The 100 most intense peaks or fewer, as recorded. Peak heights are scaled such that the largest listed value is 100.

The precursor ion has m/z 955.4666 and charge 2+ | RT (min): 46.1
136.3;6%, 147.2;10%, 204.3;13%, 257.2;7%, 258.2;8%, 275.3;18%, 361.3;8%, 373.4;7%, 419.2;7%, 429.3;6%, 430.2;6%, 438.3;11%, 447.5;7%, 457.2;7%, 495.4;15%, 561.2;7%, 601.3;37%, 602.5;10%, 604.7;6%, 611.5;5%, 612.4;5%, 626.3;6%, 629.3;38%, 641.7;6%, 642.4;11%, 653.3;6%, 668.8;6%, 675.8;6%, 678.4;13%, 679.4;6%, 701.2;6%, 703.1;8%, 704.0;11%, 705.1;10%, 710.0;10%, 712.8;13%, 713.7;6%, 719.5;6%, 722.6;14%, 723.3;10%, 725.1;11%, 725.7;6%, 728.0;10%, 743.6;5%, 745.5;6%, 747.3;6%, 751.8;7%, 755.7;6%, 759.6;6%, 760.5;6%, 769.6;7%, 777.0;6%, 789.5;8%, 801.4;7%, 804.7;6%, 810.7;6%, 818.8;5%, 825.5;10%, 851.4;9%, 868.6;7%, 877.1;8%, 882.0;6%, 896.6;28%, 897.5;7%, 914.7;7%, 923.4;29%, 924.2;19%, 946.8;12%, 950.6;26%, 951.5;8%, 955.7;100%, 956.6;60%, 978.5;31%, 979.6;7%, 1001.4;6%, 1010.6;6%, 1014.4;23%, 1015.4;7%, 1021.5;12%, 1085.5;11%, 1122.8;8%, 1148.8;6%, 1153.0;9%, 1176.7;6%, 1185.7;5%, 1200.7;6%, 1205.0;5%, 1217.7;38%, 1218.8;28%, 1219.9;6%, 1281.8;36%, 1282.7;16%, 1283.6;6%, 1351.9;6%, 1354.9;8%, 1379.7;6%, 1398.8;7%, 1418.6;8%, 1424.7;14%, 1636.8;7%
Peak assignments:
147.2  y(1) +K
204.3  y(2) +G
275.3  y(3) +A
438.3  y(4) +Y
495.4  y(5) +G
642.4  y(6) +F
789.5  y(7) +M[+15.9949]
1014.4  y(9) +PQ
1085.5  y(10) +A
1281.8  y(12) +PV
641.7  y(12)^2
1418.6  y(13) +H
710.0  y(13)^2
745.5  y(14)^2 +A
629.3  b(6)
825.5  b(8) +PV
896.6  b(9) +A
257.2  y(3)-18
258.2  y(3)-17
611.5  b(6)-18
1398.8  b(13)-17
601.3  a(6)
946.8  precursor-18^2
897.5  b(9) M+1
1015.4  y(9) M+1
1282.7  y(12) M+1
Peptide: YGLSAHPVAPQM[+15.9949]FGYAGK - near certain, 99%
Modifications: oxidation on M12
Monoisotopic mass: 1908.9193 Da
Matched intensity: 31%
Cleavages seen: 12 of 17
Taxon: Homo sapiens
Neutral mass: 1908.919 Da
Order not shown by the fragments: Y1-S4, P7-V8, P10-Q11

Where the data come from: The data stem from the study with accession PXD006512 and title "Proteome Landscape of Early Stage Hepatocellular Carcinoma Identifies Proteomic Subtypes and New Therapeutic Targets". The analysed material came from Homo sapiens. Digestion of the proteins employed trypsin. MS instrument: Orbitrap Fusion | fragmentation: HCD. Fragment tolerance: 0.5 m/z.